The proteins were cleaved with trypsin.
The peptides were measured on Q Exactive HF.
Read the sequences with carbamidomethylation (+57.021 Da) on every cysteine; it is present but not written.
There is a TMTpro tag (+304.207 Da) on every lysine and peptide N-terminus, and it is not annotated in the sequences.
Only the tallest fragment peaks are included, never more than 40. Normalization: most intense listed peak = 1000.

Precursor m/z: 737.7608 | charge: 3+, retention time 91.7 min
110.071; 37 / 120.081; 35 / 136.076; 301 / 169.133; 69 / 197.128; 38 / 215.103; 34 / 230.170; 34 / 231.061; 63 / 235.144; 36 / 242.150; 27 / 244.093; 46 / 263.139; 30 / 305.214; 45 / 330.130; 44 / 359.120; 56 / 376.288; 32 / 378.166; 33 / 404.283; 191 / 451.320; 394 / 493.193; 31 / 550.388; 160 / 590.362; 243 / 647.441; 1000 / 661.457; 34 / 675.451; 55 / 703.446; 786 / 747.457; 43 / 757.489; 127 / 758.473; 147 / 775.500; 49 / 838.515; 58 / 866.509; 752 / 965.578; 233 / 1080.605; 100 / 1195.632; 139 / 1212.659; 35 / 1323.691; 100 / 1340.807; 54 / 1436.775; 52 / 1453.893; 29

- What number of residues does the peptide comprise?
  It contains 13 residues.

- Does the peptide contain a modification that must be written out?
  None to report.

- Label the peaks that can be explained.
  451.320 y1; 550.388 y2; 647.441 y3; 775.500 y4; 404.283 b1; 590.362 b2; 703.446 b3; 866.509 b4; 965.578 b5; 1080.605 b6; 1195.632 b7; 1323.691 b8; 1436.775 b9; 757.489 y4-H2O; 758.473 y4-NH3; 376.288 a1; 675.451 a3; 838.515 a4; 169.133 int. PV-CO; 197.128 int. PV; 215.103 int. VD; 231.061 int. DD; 235.144 int. YV-CO; 242.150 int. QL; 244.093 int. DQ; 263.139 int. YV; 330.130 int. VDD; 359.120 int. DDQ; 378.166 int. YVD; 493.193 int. YVDD; 136.076 immonium Y; 305.214 tag ion

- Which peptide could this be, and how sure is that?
  1. VWLYVDDQLQPVK, 99%

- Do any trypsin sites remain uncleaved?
  There are none.

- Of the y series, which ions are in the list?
  y1, y2, y3 and y4.